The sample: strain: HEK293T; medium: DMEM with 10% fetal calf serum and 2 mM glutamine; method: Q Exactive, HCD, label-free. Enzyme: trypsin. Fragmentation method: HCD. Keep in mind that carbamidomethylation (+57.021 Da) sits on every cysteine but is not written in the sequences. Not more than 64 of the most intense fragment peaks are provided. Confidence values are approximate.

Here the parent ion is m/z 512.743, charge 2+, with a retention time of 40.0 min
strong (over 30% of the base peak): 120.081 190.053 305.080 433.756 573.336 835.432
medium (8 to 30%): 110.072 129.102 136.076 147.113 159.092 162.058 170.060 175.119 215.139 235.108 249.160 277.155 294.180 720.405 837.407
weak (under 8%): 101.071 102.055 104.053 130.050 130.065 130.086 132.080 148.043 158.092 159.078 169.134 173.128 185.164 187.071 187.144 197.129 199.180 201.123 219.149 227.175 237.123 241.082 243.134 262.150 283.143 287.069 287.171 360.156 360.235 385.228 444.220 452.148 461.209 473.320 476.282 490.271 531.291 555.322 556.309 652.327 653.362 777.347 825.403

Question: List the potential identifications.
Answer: (ac)-M(ox)DFPTISR
Confidence in the match: near certain

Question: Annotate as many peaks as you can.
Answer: 104.053 imm M; 120.081 imm F; 158.092 y1-NH3; 162.058 a1; 173.128 int IS-CO; 175.119 y1; 187.144 int TI-CO; 190.053 b1; 197.129 int TI-H2O; 201.123 int IS; 215.139 int TI; 241.082 b2-CH4SO; 262.150 y2; 287.069 b2-H2O; 287.171 y5(2+); 305.080 b2; 360.156 int DFP; 452.148 b3; 476.282 y4; 555.322 y5-H2O; 556.309 y5-NH3; 573.336 y5; 720.405 y6; 835.432 y7

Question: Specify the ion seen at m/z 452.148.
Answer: The ion observed at m/z 452.148 is b3. It represents the first 3 residues (MDF), charge 1+.

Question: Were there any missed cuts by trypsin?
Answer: None were missed.

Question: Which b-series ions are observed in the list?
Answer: b1, b2 and b3.

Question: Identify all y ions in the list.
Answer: y1, y2, y4, y5, y6 and y7.